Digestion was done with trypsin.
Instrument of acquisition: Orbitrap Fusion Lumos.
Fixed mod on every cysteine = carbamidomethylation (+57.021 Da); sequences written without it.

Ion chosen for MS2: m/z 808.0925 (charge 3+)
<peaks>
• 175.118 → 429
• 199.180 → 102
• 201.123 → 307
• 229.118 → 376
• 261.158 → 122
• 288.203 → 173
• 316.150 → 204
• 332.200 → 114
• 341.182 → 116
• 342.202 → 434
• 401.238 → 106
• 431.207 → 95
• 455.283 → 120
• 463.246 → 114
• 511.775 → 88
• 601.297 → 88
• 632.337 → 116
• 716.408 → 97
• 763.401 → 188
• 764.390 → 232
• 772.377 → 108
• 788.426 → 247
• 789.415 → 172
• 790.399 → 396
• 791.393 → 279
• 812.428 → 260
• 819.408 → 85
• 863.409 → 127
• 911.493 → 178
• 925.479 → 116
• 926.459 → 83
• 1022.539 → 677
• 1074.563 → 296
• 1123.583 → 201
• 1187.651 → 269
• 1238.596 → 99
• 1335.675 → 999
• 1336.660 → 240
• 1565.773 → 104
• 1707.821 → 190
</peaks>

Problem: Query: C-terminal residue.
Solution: That is arginine (R).

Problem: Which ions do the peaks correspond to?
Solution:
175.118: y1
288.203: y2
632.337: y6
788.426: y8
925.479: y9
463.246: y9²⁺
1022.539: y10
511.775: y10²⁺
1123.583: y11
1238.596: y12
1335.675: y13
1565.773: y15
1707.821: y17
229.118: b2
342.202: b3
455.283: b4
201.123: a2
261.158: internal LF

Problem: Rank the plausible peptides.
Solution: DLLLFLAATEPDTPHGVGTGEIR
Estimated confidence: almost certain

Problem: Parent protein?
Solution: Serine/threonine-protein phosphatase (g.16294, A0A1B6GZS5, Cuerna arida), residues 252 to 274.

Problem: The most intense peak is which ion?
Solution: Ion: y13. m/z: 1335.675. Corresponds to the last 13 residues (PDTPHGVGTGEIR), charge 1+.

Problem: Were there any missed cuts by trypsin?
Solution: None were missed.

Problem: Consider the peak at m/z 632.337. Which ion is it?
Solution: Assignment for m/z 632.337: y6, i.e. the last 6 residues (GTGEIR), charge 1+.